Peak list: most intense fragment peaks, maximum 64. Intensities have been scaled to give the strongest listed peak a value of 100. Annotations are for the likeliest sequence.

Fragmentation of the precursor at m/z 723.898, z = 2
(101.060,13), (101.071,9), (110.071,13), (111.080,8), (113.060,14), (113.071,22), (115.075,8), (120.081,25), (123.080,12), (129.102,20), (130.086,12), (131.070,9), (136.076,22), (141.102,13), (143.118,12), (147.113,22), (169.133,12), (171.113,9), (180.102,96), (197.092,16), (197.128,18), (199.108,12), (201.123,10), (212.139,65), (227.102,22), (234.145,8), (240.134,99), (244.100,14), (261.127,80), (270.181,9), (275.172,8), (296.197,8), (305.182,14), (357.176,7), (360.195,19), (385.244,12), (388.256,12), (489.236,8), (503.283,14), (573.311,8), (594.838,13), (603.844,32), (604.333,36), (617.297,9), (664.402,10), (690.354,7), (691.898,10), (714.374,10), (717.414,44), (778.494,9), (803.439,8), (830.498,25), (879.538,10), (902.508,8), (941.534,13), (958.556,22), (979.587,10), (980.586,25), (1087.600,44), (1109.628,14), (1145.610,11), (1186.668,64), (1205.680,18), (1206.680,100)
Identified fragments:
- 147.11: y1
- 275.17: y2
- 388.26: y3
- 503.28: y4
- 604.33: y5
- 717.41: y6
- 830.50: y7
- 958.56: y8
- 1087.60: y9
- 1186.67: y10
- 261.13: b2
- 360.20: b3
- 489.24: b4
- 617.30: b5
- 129.10: y1-H2O
- 130.09: y1-NH3
- 941.53: y8-NH3
- 197.13: b2-CH4SO
- 296.20: b3-CH4SO
- 691.90: precursor-CH4SO++
- 357.18: int(VEQ)
- 101.07: Q immonium
Peptide call: LM(ox)VEQILTDLQK - very strong
Mods: oxidation on M2; Molecular formula: C63H111N15O21S; Calculated mass: 1445.7800 Da; Share of listed intensity explained: 37%; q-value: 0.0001; Observed mass: 1445.781 Da

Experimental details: Enzyme: trypsin. Setup: Orbitrap Exploris 480, HCD.